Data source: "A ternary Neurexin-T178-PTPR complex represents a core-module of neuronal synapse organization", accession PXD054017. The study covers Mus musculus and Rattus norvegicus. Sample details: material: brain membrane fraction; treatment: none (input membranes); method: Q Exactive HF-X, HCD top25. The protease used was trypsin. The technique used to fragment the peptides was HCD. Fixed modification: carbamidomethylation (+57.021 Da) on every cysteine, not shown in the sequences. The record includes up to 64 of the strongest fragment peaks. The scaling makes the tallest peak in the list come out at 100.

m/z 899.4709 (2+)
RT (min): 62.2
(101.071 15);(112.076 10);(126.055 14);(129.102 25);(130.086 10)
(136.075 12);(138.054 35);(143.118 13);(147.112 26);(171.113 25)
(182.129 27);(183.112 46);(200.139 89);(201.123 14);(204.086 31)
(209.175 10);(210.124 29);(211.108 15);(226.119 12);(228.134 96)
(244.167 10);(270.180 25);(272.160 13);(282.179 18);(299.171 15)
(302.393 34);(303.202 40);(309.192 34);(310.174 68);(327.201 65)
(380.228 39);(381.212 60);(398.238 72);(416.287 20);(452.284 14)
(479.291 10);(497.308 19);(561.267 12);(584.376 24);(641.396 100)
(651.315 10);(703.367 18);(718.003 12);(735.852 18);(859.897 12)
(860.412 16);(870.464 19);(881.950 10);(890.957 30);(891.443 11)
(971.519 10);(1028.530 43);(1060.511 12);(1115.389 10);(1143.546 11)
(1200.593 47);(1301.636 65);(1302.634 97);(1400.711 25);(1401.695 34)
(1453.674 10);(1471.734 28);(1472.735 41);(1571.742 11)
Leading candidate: QVVAVTGDGTNDGPALK[+27.9949]K
Reliability: fairly high, 90%
Calculated mass: 1796.9268 Da
Error: +0.2 ppm
Explained intensity: 80%
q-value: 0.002
Observed mass: 1796.927 Da
What each peak is: 147.11 y1, 303.20 y2, 416.29 y3, 584.38 y5, 641.40 y6, 870.46 y8, 971.52 y9, 1028.53 y10, 1143.55 y11, 1200.59 y12, 1301.64 y13, 651.32 y13^2+, 1400.71 y14, 1471.73 y15, 228.13 b2, 327.20 b3, 398.24 b4, 497.31 b5, 129.10 y1-H2O, 130.09 y1-NH3, 210.12 b2-H2O, 211.11 b2-NH3, 309.19 b3-H2O, 310.17 b3-NH3, 380.23 b4-H2O, 381.21 b4-NH3, 479.29 b5-H2O, 101.07 a1, 200.14 a2, 890.96 precursor-NH3^2+, 143.12 int VA-CO, 171.11 int VA, 183.11 int VT-H2O, 201.12 int VT, 226.12 int GPA, 270.18 int LK[+27.9949], 272.16 int AVT, 282.18 int PAL, 1302.63 y13 13C, 1401.70 y14 13C, 1472.74 y15 13C